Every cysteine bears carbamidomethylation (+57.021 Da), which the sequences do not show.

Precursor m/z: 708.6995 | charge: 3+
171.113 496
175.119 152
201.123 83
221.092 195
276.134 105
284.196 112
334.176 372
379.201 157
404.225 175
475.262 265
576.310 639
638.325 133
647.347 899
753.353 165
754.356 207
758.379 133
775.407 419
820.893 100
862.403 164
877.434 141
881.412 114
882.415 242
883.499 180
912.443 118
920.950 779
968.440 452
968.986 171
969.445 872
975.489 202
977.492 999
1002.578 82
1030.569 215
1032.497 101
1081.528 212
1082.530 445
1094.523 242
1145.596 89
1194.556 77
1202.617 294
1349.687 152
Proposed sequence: AVISLRDQFN[Deamidated]GFQATATQR 99%
Modified residues: deamidation on N10 | Elemental formula: C92H146N28O30 | Mass error: +0.3 ppm | Matched intensity: 66% | From protein: Cell division coordinator CpoB (cpoB, Q0K7W7) | Location: 38-56 | Taxon: Cupriavidus necator | Measured neutral mass: 2123.077 Da
Labelled peaks:
171.113 496 b2
175.119 152 y1
201.123 83 internal IS
221.092 195 unknown
276.134 105 internal QF
284.196 112 b3
334.176 372 unknown
379.201 157 y7-H2O²⁺
404.225 175 y3
475.262 265 y4
576.310 639 y5
638.325 133 unknown
647.347 899 y6
753.353 165 unknown
754.356 207 unknown
758.379 133 y7-NH3
775.407 419 y7
820.893 100 y14²⁺
862.403 164 unknown
877.434 141 y15²⁺
881.412 114 unknown
882.415 242 unknown
883.499 180 b8
912.443 118 y16-NH3²⁺
920.950 779 y16²⁺
968.440 452 unknown
968.986 171 y17-NH3²⁺
969.445 872 unknown
975.489 202 b18²⁺
977.492 999 y17²⁺
1002.578 82 a9
1030.569 215 b9
1032.497 101 unknown
1081.528 212 unknown
1082.530 445 unknown
1094.523 242 y10
1145.596 89 b10
1194.556 77 unknown
1202.617 294 b11
1349.687 152 b12

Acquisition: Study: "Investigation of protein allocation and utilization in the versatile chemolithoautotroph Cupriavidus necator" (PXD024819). The sample analysed here came from Cupriavidus necator H16. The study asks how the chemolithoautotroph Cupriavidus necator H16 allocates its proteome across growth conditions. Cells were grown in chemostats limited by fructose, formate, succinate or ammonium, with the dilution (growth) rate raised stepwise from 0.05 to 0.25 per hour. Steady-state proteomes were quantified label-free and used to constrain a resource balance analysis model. Sample details: strain: H16 (DSM 428); genome: GCA_000009285.2; material: whole cells; setting: chemostat steady state; medium: minimal medium, ammonium limitation (fructose carbon source); dilution rate: 0.25 per hour. The protease used was trypsin. For these measurements the instrument was Q Exactive HF and fragmentation was done by HCD.